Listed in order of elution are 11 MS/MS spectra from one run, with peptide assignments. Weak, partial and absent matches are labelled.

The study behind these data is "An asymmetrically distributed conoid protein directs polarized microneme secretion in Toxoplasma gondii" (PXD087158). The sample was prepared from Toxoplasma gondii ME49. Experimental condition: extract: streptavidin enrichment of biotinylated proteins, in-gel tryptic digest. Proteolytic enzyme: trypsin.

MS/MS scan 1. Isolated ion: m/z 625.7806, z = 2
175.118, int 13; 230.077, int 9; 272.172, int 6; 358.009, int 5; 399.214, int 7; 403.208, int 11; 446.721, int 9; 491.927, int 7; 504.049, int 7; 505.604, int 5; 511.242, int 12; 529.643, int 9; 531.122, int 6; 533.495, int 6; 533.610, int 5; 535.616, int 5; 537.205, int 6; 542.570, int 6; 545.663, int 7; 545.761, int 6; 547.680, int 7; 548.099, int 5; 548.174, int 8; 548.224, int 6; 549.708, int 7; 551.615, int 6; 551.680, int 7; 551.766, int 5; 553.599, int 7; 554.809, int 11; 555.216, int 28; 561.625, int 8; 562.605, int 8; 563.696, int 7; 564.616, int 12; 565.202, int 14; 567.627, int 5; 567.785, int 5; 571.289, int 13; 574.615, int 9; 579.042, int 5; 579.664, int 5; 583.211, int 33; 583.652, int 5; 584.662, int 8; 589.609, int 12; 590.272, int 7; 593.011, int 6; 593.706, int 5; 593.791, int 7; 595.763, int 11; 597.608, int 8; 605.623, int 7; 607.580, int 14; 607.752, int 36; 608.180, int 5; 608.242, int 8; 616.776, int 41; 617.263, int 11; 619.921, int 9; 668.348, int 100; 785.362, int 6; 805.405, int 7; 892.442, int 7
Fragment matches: 175.118 = y1 +R, 399.214 = y3 +HS, 571.289 = y5 +AT, 668.348 = y6 +P, 805.405 = y7 +H, 403.208 = y7 2+, 892.442 = y8 +S, 446.721 = y8 2+, 511.242 = y9 2+ +E, 230.077 = b3 +GGD, 583.211 = b6 +ESH, 565.202 = b6-H2O, 555.216 = a6, 616.776 = p-H2O 2+, 617.263 = p-NH3 2+
Peptide call: GGDESHPATHSR (0.99)

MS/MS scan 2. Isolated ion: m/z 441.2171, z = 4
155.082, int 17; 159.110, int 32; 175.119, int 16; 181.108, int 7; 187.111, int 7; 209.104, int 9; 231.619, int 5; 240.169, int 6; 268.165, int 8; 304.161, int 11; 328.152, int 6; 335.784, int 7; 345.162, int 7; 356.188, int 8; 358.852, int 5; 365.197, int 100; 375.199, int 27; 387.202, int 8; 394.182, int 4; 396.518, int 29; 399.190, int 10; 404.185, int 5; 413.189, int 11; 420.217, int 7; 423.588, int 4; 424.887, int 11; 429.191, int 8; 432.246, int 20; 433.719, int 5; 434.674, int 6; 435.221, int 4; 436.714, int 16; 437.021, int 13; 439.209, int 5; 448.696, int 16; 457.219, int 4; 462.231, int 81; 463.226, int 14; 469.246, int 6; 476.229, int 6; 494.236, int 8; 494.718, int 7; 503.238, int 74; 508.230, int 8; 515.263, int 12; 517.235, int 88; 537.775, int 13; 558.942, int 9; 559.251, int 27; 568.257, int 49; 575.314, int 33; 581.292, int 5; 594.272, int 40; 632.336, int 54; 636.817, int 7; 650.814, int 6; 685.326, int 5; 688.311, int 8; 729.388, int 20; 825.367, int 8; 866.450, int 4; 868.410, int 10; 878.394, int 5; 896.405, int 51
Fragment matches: 175.119 = y1 +R, 304.161 = y2 +E, 375.199 = y3 +A, 462.231 = y4 +S, 231.619 = y4 2+, 575.314 = y5 +L, 632.336 = y6 +G, 729.388 = y7 +P, 365.197 = y7 2+, 866.450 = y8 +H, 469.246 = y9 2+ +A, 537.775 = y10 2+ +H, 358.852 = y10 3+, 581.292 = y11 2+ +S, 420.217 = y12 3+ +P, 515.263 = y14 3+ +RE, 558.942 = y15 3+ +M, 688.311 = b6, 825.367 = b7 +H, 413.189 = b7 2+, 896.405 = b8 +A, 517.235 = b9 2+ +H, 345.162 = b9 3+, 594.272 = b11 2+ +PG, 396.518 = b11 3+, 650.814 = b12 2+ +L, 463.226 = b13 3+ +S, 404.185 = b7-H2O 2+, 878.394 = b8-H2O, 508.230 = b9-H2O 2+, 685.326 = b13-H2O 2+, 868.410 = a8, 436.714 = p-H2O 4+, 155.082 = int PG, 181.108 = int HA-CO, 209.104 = int HA, 268.165 = int PGL
Peptide call: SMREPSHAHPGLSAER (0.99)

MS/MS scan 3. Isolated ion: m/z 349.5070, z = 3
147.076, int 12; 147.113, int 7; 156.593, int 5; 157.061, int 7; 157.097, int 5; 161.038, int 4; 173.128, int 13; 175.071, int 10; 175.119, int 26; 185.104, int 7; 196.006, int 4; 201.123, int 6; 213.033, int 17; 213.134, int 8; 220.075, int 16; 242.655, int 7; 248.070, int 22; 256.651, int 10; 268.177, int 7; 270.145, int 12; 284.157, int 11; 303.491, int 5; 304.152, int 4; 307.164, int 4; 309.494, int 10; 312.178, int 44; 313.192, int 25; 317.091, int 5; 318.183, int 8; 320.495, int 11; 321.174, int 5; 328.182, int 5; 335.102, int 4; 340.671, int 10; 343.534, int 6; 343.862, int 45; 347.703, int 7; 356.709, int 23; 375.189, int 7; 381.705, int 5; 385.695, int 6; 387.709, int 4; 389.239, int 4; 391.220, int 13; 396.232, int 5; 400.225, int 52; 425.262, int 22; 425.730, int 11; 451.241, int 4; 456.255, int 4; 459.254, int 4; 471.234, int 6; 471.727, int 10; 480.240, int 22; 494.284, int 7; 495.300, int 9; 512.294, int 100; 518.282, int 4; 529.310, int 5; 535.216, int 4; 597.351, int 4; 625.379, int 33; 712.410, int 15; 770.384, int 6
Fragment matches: 175.119 = y1 +R, 312.178 = y2 +H, 156.593 = y2 2+, 425.262 = y3 +L, 213.134 = y3 2+, 512.294 = y4 +S, 256.651 = y4 2+, 625.379 = y5 +L, 313.192 = y5 2+, 712.410 = y6 +S, 356.709 = y6 2+, 400.225 = y7 2+ +S, 480.240 = y8 2+ +C[+57.0215], 320.495 = y8 3+, 248.070 = b2 +SC[+57.0215], 335.102 = b3 +S, 535.216 = b5 +SL, 494.284 = y4-H2O, 347.703 = y6-H2O 2+, 391.220 = y7-H2O 2+, 471.234 = y8-H2O 2+, 471.727 = y8-NH3 2+, 317.091 = b3-H2O, 220.075 = a2, 147.076 = int SS-CO, 157.061 = int SS-H2O, 173.128 = int SL-CO, 175.071 = int SS, 201.123 = int SL, 375.189 = int SSLS
Peptide call: SC[+57.0215]SSLSLHR (0.99)

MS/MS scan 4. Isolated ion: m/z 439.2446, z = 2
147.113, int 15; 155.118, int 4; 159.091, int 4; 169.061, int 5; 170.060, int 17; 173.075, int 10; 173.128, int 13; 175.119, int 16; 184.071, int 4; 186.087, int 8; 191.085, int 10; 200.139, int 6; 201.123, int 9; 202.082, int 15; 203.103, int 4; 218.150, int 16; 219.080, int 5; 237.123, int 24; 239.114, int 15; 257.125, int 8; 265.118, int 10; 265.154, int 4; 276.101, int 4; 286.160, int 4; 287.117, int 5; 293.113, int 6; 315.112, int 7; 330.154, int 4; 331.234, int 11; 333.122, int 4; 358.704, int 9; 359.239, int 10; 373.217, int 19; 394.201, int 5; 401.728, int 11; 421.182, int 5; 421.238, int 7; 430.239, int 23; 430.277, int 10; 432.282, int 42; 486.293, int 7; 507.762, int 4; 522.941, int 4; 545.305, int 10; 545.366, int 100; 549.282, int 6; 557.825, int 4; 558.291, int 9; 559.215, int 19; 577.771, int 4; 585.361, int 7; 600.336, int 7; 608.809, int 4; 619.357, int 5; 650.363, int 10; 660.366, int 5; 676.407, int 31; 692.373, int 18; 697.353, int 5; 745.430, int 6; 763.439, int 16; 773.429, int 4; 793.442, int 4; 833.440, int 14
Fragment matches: 147.113 = y1 +K, 218.150 = y2 +A, 331.234 = y3 +L, 432.282 = y4 +T, 545.366 = y5 +I, 676.407 = y6 +M, 763.439 = y7 +S, 202.082 = b3 +GGS, 333.122 = b4 +M, 200.139 = y2-H2O, 201.123 = y2-NH3, 745.430 = y7-H2O, 373.217 = y7-H2O 2+, 401.728 = y8-H2O 2+, 184.071 = b3-H2O, 315.112 = b4-H2O, 430.239 = p-H2O 2+, 191.085 = int SM-CO, 219.080 = int SM, 276.101 = int GSM
Peptide call: GGSMITLAK (0.99)

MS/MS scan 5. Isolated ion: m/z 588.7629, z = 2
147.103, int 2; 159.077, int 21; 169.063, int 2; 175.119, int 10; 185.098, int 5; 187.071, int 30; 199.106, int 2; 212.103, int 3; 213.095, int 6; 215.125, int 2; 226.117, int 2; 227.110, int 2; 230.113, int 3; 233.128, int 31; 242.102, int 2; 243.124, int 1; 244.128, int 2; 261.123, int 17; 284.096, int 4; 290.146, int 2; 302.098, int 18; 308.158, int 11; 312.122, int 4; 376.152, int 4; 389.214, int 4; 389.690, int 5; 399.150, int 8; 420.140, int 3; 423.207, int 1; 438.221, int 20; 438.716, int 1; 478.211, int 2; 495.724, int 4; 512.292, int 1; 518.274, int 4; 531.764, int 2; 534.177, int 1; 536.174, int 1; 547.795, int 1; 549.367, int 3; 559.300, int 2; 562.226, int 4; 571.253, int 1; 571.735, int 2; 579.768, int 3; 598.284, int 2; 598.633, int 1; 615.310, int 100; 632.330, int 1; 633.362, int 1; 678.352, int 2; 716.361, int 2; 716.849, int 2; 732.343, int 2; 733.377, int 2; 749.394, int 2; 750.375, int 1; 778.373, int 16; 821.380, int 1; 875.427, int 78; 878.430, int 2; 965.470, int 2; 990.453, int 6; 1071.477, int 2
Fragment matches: 175.119 = y1 +R, 290.146 = y2 +D, 389.214 = y3 +V, 615.310 = y5 +PE, 308.158 = y5 2+, 778.373 = y6 +Y, 389.690 = y6 2+, 875.427 = y7 +P, 438.221 = y7 2+, 990.453 = y8 +D, 187.071 = b2 +DA, 302.098 = b3 +D, 399.150 = b4 +P, 598.284 = y5-NH3, 169.063 = b2-H2O, 159.077 = a2, 233.128 = int PY-CO, 261.123 = int PY, 376.152 = int DPY
Peptide call: DADPYPEVDR (0.99)

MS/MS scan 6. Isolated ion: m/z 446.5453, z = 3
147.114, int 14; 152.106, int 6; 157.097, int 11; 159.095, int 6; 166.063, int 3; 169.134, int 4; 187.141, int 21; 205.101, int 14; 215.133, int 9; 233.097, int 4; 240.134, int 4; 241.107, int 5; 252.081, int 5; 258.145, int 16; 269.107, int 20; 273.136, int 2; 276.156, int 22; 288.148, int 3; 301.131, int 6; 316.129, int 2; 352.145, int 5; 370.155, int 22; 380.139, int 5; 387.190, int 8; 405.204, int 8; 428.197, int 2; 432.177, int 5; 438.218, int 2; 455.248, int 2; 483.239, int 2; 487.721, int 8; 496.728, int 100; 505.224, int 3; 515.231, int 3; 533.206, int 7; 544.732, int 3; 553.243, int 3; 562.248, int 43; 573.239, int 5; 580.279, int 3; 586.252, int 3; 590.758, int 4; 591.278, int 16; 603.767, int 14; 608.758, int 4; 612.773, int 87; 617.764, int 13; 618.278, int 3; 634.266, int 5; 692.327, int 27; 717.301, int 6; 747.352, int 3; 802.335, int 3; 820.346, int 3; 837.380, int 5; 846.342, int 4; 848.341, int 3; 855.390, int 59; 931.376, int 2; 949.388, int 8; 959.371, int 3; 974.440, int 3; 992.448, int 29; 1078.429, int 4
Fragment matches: 147.114 = y1 +K, 276.156 = y2 +E, 591.278 = y4 +WE, 692.327 = y5 +T, 855.390 = y6 +Y, 428.197 = y6 2+, 992.448 = y7 +H, 496.728 = y7 2+, 562.248 = y8 2+ +M, 612.773 = y9 2+ +T, 483.239 = b4, 747.352 = b6 +YT, 258.145 = y2-H2O, 387.190 = y3-H2O, 837.380 = y6-H2O, 974.440 = y7-H2O, 487.721 = y7-H2O 2+, 553.243 = y8-H2O 2+, 603.767 = y9-H2O 2+, 205.101 = int TM-CO, 233.097 = int TM, 269.107 = int MH, 273.136 = int HY-CO, 301.131 = int HY, 316.129 = int WE, 352.145 = int TMH-H2O, 370.155 = int TMH
Peptide call: LTMHYTWEEK (0.99)

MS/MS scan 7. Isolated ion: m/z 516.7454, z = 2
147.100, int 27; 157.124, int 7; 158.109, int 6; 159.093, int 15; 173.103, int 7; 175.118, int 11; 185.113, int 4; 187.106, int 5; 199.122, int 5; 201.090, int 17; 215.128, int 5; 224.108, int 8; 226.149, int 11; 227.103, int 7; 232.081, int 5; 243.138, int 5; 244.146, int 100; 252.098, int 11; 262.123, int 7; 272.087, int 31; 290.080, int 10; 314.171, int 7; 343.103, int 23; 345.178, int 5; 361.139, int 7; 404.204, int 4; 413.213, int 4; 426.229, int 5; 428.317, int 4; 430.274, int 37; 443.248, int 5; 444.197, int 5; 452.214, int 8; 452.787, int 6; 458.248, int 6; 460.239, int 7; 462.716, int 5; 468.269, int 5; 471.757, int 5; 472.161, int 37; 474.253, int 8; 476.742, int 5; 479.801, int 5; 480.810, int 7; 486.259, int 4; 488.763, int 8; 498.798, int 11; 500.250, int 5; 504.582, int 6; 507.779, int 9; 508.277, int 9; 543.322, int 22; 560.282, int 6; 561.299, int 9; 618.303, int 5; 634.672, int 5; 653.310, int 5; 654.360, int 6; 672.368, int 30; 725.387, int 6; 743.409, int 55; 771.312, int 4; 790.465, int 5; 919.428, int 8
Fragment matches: 543.322 = y4, 672.368 = y5 +E, 743.409 = y6 +A, 290.080 = b2 +EC[+57.0215], 413.213 = y3-NH3, 654.360 = y5-H2O, 725.387 = y6-H2O, 343.103 = b3-H2O, 771.312 = b6-H2O, 314.171 = int AEL, 500.250 = int AELW, 159.093 = immonium W
Peptide call: EC[+57.0215]AELWPK (0.90)

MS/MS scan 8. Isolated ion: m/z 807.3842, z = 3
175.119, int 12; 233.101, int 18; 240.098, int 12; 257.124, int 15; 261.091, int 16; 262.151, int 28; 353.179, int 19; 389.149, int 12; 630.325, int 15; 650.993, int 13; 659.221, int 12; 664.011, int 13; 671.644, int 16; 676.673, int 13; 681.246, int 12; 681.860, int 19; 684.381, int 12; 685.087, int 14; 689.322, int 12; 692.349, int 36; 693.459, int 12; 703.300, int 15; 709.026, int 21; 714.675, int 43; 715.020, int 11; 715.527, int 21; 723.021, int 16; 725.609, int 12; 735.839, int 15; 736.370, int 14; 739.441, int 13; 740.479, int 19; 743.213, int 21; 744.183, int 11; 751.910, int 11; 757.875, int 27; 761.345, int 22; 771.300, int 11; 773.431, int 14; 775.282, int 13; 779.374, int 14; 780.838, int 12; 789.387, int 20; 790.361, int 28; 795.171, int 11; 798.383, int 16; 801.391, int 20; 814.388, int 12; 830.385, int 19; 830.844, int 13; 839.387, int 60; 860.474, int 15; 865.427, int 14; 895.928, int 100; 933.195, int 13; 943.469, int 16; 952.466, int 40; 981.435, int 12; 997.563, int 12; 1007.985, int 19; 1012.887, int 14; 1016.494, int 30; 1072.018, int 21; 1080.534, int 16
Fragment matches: 175.119 = y1 +R, 773.431 = y6, 860.474 = y7 +S, 839.387 = y13 2+, 895.928 = y14 2+ +L, 952.466 = y15 2+ +L, 1016.494 = y16 2+ +Q, 1080.534 = y17 2+ +Q, 261.091 = b2 +ME, 389.149 = b3 +Q, 780.838 = b12 2+, 830.385 = y13-H2O 2+, 943.469 = y15-H2O 2+, 1007.985 = y16-NH3 2+, 1072.018 = y17-NH3 2+, 801.391 = p-H2O 3+
Peptide call: MEQQLLYMEEQHSTIQQQR (0.90)

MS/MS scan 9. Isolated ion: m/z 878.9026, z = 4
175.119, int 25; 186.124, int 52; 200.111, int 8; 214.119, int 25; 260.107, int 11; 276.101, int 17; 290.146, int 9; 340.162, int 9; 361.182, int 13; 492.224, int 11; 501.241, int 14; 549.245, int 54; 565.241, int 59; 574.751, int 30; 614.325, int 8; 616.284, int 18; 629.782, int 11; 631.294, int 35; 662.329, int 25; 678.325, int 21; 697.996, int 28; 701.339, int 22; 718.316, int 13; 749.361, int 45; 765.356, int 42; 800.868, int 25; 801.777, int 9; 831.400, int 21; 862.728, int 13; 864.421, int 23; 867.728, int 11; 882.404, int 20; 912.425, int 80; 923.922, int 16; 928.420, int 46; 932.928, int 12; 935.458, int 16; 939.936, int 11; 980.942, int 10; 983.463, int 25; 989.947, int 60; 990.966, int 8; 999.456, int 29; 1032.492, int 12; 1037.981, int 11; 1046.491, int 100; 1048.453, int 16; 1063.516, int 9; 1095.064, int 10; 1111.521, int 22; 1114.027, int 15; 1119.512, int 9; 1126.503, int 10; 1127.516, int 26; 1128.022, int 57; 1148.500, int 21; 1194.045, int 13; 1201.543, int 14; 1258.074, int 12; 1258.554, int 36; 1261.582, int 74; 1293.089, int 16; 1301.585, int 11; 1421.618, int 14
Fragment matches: 175.119 = y1 +R, 290.146 = y2 +D, 361.182 = y3 +A, 492.224 = y4 +M, 549.245 = y5 +G, 662.329 = y6 +L, 749.361 = y7 +S, 912.425 = y8 +Y, 983.463 = y9 +A, 1111.521 = y10 +Q, 1258.554 = y11 +M[+15.9949], 629.782 = y11 2+, 1421.618 = y12 +Y, 1126.503 = y20 2+, 999.456 = y26 3+, 214.119 = b2 +NV, 1148.500 = b10, 574.751 = b10 2+, 1261.582 = b11 +I, 631.294 = b11 2+, 800.868 = b15 2+, 932.928 = b17 2+ +YT, 989.947 = b18 2+ +N, 1046.491 = b19 2+ +L, 697.996 = b19 3+, 1128.022 = b20 2+ +Y, 1201.543 = b21 2+ +M[+15.9949], 867.728 = b23 3+ +QA, 923.922 = b17-H2O 2+, 980.942 = b18-H2O 2+, 1037.981 = b19-NH3 2+, 1119.512 = b20-NH3 2+, 186.124 = a2, 260.107 = int GMA, 276.101 = int M[+15.9949]Q, 340.162 = int PGGQ
Peptide call: NVSSEVHEHEIPGGQYTNLYM[+15.9949]QAYSLGMADR (0.75); or NVSSEVHEHEIPGGQYTNLYMQAYSLGM[+15.9949]ADR (0.25)
The peaks do not settle the modification site.

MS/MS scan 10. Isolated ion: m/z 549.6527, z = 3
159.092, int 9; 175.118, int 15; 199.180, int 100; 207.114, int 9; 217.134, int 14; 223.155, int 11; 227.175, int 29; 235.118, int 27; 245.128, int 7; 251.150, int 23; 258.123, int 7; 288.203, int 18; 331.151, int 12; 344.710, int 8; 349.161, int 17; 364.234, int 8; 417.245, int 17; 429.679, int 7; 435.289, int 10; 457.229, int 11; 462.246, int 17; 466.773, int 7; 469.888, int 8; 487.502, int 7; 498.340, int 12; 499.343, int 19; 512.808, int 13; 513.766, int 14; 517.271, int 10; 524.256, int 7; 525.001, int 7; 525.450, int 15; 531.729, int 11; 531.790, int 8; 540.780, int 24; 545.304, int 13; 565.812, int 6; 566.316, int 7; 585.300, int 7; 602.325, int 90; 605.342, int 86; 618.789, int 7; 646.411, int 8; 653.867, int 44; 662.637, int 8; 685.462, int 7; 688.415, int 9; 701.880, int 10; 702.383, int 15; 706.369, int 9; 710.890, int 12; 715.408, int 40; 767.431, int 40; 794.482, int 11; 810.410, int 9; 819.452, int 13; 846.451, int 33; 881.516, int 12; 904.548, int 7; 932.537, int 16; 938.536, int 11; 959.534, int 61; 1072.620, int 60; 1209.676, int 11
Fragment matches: 175.118 = y1 +R, 288.203 = y2 +L, 417.245 = y3 +E, 545.304 = y4 +Q, 602.325 = y5 +G, 715.408 = y6 +L, 846.451 = y7 +M, 959.534 = y8 +L, 1072.620 = y9 +L, 1209.676 = y10 +H, 605.342 = y10 2+, 653.867 = y11 2+ +P, 710.890 = y12 2+ +N, 767.431 = y13 2+ +I, 227.175 = b2 +LI, 688.415 = b6, 344.710 = b6 2+, 932.537 = b8 +LM, 466.773 = b8 2+, 585.300 = y5-NH3, 701.880 = y12-H2O 2+, 702.383 = y12-NH3 2+, 199.180 = a2, 904.548 = a8, 223.155 = int HL-CO, 235.118 = int PH, 251.150 = int HL, 349.161 = int NPH, 364.234 = int HLL, 462.246 = int INPH
Peptide call: LINPHLLMLGQELR (0.99)

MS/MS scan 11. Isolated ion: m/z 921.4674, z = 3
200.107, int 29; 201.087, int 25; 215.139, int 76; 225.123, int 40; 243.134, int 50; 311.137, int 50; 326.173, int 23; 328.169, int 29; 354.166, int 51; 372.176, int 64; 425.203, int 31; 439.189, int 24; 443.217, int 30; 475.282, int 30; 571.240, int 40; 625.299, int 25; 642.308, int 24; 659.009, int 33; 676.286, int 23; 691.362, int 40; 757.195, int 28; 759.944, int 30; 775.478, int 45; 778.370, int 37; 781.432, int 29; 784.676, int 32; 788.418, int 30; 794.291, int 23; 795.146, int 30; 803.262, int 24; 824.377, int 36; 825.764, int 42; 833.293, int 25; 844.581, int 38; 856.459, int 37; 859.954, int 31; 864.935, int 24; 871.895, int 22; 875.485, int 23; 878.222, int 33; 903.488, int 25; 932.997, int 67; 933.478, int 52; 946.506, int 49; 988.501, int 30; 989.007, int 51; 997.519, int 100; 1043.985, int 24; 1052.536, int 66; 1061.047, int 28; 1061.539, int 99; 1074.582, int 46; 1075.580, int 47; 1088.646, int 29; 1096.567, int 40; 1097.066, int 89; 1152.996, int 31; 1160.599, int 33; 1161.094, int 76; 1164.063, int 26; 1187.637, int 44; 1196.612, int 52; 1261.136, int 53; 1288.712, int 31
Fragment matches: 475.282 = y4, 691.362 = y6 +SE, 875.485 = y8 +AL, 1074.582 = y10 +QA, 1288.712 = y12 +TL, 788.418 = y15 2+ +SEA, 932.997 = y18 2+ +FAA, 1061.047 = y20 2+ +QQ, 1096.567 = y21 2+ +A, 1160.599 = y22 2+ +Q, 243.134 = b2 +EL, 372.176 = b3 +E, 443.217 = b4 +A, 642.308 = b6 +QA, 988.501 = y19-NH3 2+, 1052.536 = y20-NH3 2+, 225.123 = b2-H2O, 354.166 = b3-H2O, 425.203 = b4-H2O, 215.139 = a2, 989.007 = y19-NH3 2+ iso1, 1075.580 = y10 iso1, 1097.066 = y21 2+ iso1, 1161.094 = y22 2+ iso1
Peptide call: ELEAQAQQFAASEATLQAALSEAEKK (0.99)